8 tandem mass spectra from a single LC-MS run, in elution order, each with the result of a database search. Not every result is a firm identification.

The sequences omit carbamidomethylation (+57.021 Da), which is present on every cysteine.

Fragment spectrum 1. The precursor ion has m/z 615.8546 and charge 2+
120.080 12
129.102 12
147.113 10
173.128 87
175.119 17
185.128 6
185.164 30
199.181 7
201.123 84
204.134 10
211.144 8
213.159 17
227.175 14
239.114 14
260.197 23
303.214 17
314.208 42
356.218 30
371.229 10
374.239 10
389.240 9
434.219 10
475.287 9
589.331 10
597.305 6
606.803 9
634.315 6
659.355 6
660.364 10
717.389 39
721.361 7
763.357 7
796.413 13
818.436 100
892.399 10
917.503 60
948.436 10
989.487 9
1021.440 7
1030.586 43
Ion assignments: y1 147.113; y2 204.134; y4 374.239; y5 475.287; y6 589.331; y7 660.364; y8 717.389; y9 818.436; y10 917.503; y11 1030.586; b2 201.123; b3 314.208; y1-18 129.102; a2 173.128; int VI-28 185.164; int VI 213.159; int IVTG 371.229
First choice: TVIVTGANTGIGK (secure)

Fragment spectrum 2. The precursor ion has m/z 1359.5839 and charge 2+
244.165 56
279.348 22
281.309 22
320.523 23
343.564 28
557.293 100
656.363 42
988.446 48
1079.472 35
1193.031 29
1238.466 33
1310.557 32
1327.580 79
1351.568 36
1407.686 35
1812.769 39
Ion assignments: y2 244.165; y5 557.293; y6 656.363; y9 988.446; b9 1079.472; precursor-64(2+) 1327.580
First choice: YKDSAQRDDM[+15.9949]IFEDCGDVPSEPK (uncertain)

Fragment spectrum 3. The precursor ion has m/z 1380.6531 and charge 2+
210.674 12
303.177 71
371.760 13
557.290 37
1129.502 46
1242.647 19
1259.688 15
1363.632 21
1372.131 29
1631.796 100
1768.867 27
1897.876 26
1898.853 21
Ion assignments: y2 303.177; y11 1242.647; y14 1631.796; y15 1768.867; y16 1897.876; b10 1129.502; b17-18 1898.853; precursor-17(2+) 1372.131
First choice: FACNGTVIEHPEYGEVIQLQGDQR (uncertain)

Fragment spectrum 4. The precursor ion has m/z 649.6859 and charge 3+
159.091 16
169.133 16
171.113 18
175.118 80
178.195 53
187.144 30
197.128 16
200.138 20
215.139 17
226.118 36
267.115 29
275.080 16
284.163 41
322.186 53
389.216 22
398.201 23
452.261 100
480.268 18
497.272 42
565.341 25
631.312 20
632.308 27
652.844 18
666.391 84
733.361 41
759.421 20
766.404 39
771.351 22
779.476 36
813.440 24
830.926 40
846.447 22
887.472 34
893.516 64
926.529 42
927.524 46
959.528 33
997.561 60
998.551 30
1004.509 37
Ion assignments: y4 452.261; y5 565.341; y6 666.391; y7 779.476; y8 893.516; b2 171.113; b5 497.272; int PQTA 398.201
First choice: GLPQTAVCNLNITLPAHK (probable)

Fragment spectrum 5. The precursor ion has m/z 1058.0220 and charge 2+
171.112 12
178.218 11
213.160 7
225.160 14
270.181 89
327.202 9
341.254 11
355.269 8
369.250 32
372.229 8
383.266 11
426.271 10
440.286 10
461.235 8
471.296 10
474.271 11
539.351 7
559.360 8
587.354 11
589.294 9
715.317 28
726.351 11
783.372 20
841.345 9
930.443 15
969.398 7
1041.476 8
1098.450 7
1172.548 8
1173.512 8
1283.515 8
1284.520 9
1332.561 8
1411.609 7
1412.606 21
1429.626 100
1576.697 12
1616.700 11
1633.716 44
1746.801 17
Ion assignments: y4 461.235; y5 589.294; y6 726.351; y7 783.372; y8 930.443; y10 1172.548; y12 1429.626; y12(2+) 715.317; y13 1576.697; y14 1633.716; y15 1746.801; b2 171.112; b3 270.181; b4 369.250; b6 539.351; y9-17 1041.476; y12-18 1411.609; y12-17 1412.606; y14-17 1616.700; a4 341.254; int LV 213.160
First choice: GLVVLGFPCNQFGHQENAK (secure)

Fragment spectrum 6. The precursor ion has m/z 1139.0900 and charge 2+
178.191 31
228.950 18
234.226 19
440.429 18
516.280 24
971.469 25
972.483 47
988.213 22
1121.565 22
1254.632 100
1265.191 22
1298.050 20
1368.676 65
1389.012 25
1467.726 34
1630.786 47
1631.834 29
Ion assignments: y9 972.483; y12 1254.632; y13 1368.676; y14 1467.726; y15 1630.786; b5-18 516.280
First choice: VGLYTIYVNPANTHQFAVGGR (probable)

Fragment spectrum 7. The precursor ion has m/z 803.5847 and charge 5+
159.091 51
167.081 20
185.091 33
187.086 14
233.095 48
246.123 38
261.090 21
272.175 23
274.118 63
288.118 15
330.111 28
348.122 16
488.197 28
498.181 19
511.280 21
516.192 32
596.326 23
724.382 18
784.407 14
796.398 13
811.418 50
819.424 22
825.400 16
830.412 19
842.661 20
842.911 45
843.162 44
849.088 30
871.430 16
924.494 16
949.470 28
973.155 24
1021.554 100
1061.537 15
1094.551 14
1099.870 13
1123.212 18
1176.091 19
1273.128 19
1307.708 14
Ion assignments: y6 596.326; y7 724.382; y8 811.418; y9 924.494; y10 1021.554; y10(2+) 511.280; y13 1307.708; y16(2+) 819.424; y21(2+) 1094.551; y22(2+) 1176.091; y24(2+) 1273.128; y24(3+) 849.088; y27(3+) 949.470; y28(3+) 973.155; y32(3+) 1123.212; b2 261.090; b3 348.122; b3-18 330.111; b4-18 516.192; a2 233.095; int SW-28 246.123; int SW 274.118; int ADT 288.118; imm(W) 159.091
First choice: EMSWIADTYASTIGHYDINAHACVTGKPISQGGIHGR (probable)

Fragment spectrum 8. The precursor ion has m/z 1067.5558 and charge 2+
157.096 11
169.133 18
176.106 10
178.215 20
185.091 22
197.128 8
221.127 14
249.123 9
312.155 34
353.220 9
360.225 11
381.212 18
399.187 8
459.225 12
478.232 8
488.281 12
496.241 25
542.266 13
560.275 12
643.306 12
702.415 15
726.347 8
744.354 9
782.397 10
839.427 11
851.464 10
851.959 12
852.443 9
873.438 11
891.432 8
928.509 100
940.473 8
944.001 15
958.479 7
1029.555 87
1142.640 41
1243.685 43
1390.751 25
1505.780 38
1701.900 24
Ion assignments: y3 360.225; y4 488.281; y6 702.415; y8 928.509; y9 1029.555; y10 1142.640; y11 1243.685; y12 1390.751; y13 1505.780; y15 1701.900; b2 249.123; b7 744.354; b7-18 726.347; a2 221.127; int PS-28 157.096; int PV-28 169.133; int PS 185.091; int PV 197.128; int PVD 312.155; int PSPV 381.212; int SPVD 399.187; int PVDF 459.225; int PSPVD 496.241; int PSPVDF 643.306
First choice: FTPSPVDFTITPETLQNVK (secure)

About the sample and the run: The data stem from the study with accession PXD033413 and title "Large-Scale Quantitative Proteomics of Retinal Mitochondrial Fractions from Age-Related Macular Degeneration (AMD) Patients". The biological source of the sample is Homo sapiens. Sample details: material: retinal pigment epithelium, organelle-enriched fraction; clinical group: no AMD (Minnesota Grading System stage 1). The digestion used trypsin. For these measurements the instrument was Orbitrap Fusion Lumos.